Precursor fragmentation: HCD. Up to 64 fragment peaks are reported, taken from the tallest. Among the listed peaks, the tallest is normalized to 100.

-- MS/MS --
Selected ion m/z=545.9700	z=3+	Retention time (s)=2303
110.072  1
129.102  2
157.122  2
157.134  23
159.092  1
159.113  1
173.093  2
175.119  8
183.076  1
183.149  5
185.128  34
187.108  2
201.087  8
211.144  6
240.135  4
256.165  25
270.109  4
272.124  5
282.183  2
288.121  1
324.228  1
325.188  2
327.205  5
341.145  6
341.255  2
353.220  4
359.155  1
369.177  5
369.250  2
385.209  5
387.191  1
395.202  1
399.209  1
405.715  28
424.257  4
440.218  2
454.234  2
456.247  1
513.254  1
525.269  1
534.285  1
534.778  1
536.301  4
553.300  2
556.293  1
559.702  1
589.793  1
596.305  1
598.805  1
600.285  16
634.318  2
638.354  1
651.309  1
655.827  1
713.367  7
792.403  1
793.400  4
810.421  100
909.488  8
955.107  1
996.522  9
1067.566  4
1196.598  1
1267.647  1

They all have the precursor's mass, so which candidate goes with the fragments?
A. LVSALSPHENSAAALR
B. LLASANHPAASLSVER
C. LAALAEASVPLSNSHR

C
Matched b and y ions by option: 1 for A, 1 for B and 18 for C.

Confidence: 90%
Fragment assignments:
y7 810.42
b2 185.13
y7++ 405.72
b3 256.17
a2 157.13
y5 600.29
y9 996.52
y8 909.49
y1 175.12
internal-AE 201.09
y6 713.37
internal-PL 211.14
internal-PL-CO 183.15
internal-AALA 327.21
internal-AEA 272.12
internal-ALAE 385.21
internal-EAS-H2O 270.11
y7-NH3 793.40
y10 1067.57
a4 341.26
internal-AE-CO 173.09
internal-SV 187.11
y12++ 634.32
b4 369.25
internal-EAS 288.12
y4 513.25
y10++ 534.29
y11 1196.60
y7-H2O 792.40
y3 399.21
y12 1267.65
y11++ 598.81
internal-AE-H2O 183.08
internal-SV-CO 159.11
internal-AEAS 359.16
y11-H2O++ 589.79
imm H 110.07